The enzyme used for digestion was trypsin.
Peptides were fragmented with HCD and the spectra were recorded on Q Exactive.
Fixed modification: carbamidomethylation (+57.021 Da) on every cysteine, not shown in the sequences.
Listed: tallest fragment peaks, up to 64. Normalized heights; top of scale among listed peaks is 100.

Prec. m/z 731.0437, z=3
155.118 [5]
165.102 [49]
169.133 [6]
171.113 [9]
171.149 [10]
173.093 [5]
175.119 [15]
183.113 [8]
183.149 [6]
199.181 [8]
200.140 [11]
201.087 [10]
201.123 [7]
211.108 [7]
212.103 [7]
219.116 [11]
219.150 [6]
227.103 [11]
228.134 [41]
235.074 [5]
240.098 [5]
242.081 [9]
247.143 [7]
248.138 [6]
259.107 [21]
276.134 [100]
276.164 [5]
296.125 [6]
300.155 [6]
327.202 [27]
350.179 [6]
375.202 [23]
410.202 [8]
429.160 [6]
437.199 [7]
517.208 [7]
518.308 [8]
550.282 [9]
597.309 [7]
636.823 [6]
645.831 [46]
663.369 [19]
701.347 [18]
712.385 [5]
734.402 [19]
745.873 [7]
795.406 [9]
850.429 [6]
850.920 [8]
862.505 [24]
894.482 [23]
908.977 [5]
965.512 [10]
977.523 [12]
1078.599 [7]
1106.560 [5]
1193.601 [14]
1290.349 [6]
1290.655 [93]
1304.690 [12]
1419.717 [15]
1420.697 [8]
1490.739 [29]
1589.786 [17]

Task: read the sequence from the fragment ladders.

The 3+ precursor ion, m/z 731.0437, has neutral mass 2190.109 Da.

y fragments, read from the C-terminus, starting with one water and one proton (19.018):
y1 175.119: +156.101 = R
y3 437.199: +262.080 = maybe D + F, or D + M(+15.99), or M + M; order not shown
y4 550.282: +113.083 = L/I
y5 663.369: +113.087 = L/I
y6 734.402: +71.033 = A
y7 862.505: +128.103 = K
y8 977.523: +115.018 = D
y9 1106.560: +129.037 = E
y10 1193.601: +87.041 = S
y11 1290.655: +97.054 = P
y12 1419.717: +129.062 = E
y13 1490.739: +71.022 = A
End of the y ladder to MH+: 700.38 = a stretch that the mass alone does not identify

b fragments, read from the N-terminus, starting with one proton (1.007):
b2 276.134: +275.127 = maybe F + Q, or K + M(+15.99); order not shown
b3 375.202: +99.068 = V

b 375.202 plus y 1490.739 differs from the neutral mass plus two protons by 326.18 = a stretch that the mass alone does not identify

From these steps alone: {275.127}V{326.18}AEPSEDKALL{262.080}R. L stands for leucine or isoleucine, which have the same mass.

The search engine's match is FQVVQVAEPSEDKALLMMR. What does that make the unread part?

FQ weighs 275.127, for the gap of 275.127.
VQV weighs 326.195, for the gap of 326.18.
MM weighs 262.081, for the gap of 262.080.
The peptide's calculated mass is 2190.118 Da.

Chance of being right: 0.99
Fragment annotation: 276.13 b2; 1290.66 y11; 645.83 y11++; 228.13 internal-QV; 1490.74 y13; 327.20 internal-QVV; 862.51 y7; 375.20 b3; 259.11 b2-NH3; 734.40 y6; 663.37 y5; 701.35 y12-H2O++; 1589.79 y14; 1419.72 y12; 175.12 y1; 1193.60 y10; 977.52 y8; 227.10 internal-EP; 200.14 internal-KA; 201.09 internal-AE; 171.11 internal-VA; 795.41 y14++; 550.28 y4; 850.92 y15-NH3++; 437.20 y3; 745.87 y13++; 597.31 y10++; 429.16 internal-PSED; 850.43 y15-H2O++; 636.82 y11-H2O++; 248.14 a2; 300.16 internal-VAE; 908.98 y16++; 1106.56 y9; 173.09 internal-AE-CO